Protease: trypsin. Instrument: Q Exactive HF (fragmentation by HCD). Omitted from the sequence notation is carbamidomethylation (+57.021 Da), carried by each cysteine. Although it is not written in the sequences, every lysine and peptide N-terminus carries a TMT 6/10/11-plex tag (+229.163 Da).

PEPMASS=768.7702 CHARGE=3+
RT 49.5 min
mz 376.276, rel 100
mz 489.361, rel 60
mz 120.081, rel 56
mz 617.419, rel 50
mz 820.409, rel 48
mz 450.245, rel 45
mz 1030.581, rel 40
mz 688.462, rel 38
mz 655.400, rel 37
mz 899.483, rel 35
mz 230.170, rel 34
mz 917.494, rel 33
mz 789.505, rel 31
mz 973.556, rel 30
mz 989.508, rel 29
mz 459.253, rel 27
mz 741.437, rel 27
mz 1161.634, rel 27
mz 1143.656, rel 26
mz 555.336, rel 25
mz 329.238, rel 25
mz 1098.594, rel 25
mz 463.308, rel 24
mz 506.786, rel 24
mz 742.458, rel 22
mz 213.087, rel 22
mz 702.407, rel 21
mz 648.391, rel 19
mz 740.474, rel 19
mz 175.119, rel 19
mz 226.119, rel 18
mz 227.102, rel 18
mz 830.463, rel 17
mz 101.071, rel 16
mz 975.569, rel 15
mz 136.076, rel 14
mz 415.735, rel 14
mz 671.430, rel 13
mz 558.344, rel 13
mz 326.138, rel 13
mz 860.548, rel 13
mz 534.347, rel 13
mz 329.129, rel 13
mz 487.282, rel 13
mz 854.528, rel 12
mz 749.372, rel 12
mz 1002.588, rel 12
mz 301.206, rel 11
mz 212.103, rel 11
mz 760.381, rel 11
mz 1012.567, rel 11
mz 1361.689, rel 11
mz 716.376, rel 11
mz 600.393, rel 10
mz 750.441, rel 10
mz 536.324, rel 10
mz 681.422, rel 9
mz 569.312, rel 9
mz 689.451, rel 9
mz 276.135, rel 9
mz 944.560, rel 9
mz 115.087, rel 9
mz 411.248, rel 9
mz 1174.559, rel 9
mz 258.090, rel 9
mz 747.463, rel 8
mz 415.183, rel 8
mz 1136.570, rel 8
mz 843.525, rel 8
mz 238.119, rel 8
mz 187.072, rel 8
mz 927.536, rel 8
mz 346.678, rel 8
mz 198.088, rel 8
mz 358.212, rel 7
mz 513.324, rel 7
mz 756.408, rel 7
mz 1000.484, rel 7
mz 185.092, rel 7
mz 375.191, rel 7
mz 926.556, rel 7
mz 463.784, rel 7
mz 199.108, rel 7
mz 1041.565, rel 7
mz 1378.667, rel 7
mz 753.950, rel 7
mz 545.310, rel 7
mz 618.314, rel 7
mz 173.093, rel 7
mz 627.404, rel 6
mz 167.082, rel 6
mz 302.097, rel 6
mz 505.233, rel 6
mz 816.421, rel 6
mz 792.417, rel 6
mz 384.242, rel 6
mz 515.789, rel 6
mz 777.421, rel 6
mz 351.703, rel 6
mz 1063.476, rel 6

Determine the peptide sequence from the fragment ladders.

The precursor at m/z 768.7702, charge 3+, has a neutral mass of 2303.289 Da.

The y series is read from the C-terminus and starts from water plus a proton (19.018):
y1 376.276: +357.258 = K(+229.16)
y2 489.361: +113.085 = L/I
y3 617.419: +128.058 = Q
y4 688.462: +71.043 = A
y5 789.505: +101.043 = T
y6 860.548: +71.043 = A
y7 975.569: +115.021 = D
y? 1161.634: +186.065 = a gap that fits W, or A + D, or E + G (order open)
MH+ minus the last y ion: 1142.66 = a gap, left open

In the b series, reading runs from the N-terminus and begins at a proton (1.007):
b1 329.238: +328.231 = V with the terminal +229.16
b3 555.336: +226.098 = a gap that fits E + P (order open)
b4 702.407: +147.071 = F
b5 830.463: +128.056 = Q
b6 917.494: +87.031 = S
b7 1030.581: +113.087 = L/I
b8 1143.656: +113.075 = L/I

These steps get as far as V<gap 226.098>FQSLL<gap 186.065>DATAQLK, leaving the gaps open. L stands for leucine or isoleucine, which have the same mass.

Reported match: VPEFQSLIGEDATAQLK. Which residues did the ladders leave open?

226.098 = PE (calculated 226.095)
186.065 = GE (calculated 186.064)
Total: 2303.278 Da calculated, 2303.289 Da from the precursor.

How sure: 0.99
Annotation: [(376.276, "y1"), (489.361, "y2"), (120.081, "F immonium"), (617.419, "y3"), (1030.581, "b7"), (688.462, "y4"), (899.483, "b6-H2O"), (230.170, "intact tag"), (917.494, "b6"), (789.505, "y5"), (1161.634, "y9"), (1143.656, "b8"), (555.336, "b3"), (329.238, "b1"), (702.407, "b4"), (830.463, "b5"), (101.071, "Q immonium"), (975.569, "y7"), (671.430, "y4-NH3"), (860.548, "y6"), (1002.588, "a7"), (1012.567, "b7-H2O"), (600.393, "y3-NH3"), (415.183, "internal-IGED"), (302.097, "internal-GED")]
Probable co-eluting peptide: DSLM(ox)GAPCAMVSFYPDIPEVNASK [z=4] - y2 463.308, y3 534.347, b3 545.310, y4 648.391, b5 749.372, b6 820.409, y7 973.556